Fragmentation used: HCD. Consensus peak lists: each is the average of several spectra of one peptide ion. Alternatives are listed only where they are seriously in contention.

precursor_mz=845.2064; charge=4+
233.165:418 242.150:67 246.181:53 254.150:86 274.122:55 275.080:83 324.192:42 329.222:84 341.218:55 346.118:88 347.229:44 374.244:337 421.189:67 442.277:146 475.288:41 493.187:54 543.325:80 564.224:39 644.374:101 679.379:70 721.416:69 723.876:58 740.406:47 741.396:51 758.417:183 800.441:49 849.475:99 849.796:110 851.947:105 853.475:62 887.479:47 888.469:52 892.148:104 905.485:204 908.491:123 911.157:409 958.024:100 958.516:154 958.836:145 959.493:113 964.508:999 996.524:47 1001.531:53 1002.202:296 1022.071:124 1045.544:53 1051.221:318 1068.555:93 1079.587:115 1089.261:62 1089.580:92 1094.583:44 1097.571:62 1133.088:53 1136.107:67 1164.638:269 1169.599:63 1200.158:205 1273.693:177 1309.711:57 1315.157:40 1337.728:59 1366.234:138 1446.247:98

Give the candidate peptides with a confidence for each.
ILFIC(cam)GGAFAGLDKVISHRVETGSGIGFGATVK (confidence 99%)

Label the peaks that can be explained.
242.15 -> int. AGL; 246.18 -> y2; 274.12 -> int. IC(cam); 275.08 -> int. C(cam)GG; 329.22 -> y3-H2O; 346.12 -> int. C(cam)GGA; 347.23 -> y3; 374.24 -> b3; 421.19 -> int. FIC(cam); 475.29 -> y5; 679.38 -> y7; 723.88 -> b14-NH3^2; 800.44 -> y24^3; 851.95 -> y17^2; 892.15 -> y27^3; 908.49 -> y18^2; 911.16 -> y28^3; 958.02 -> y19^2; 958.52 -> y19^2 13C; 964.51 -> y29^3; 1002.20 -> y30^3; 1022.07 -> y20^2; 1051.22 -> y31^3; 1079.59 -> y21^2; 1094.58 -> y12; 1164.64 -> y23^2; 1200.16 -> y24^2; 1273.69 -> y25^2; 1337.73 -> y27^2; 1366.23 -> y28^2; 1446.25 -> y29^2

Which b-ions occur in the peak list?
b3.

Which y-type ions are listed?
y2, y3, y5, y7, y12, y17, y18, y19, y20, y21, y23, y24, y25, y27, y28, y29, y30 and y31.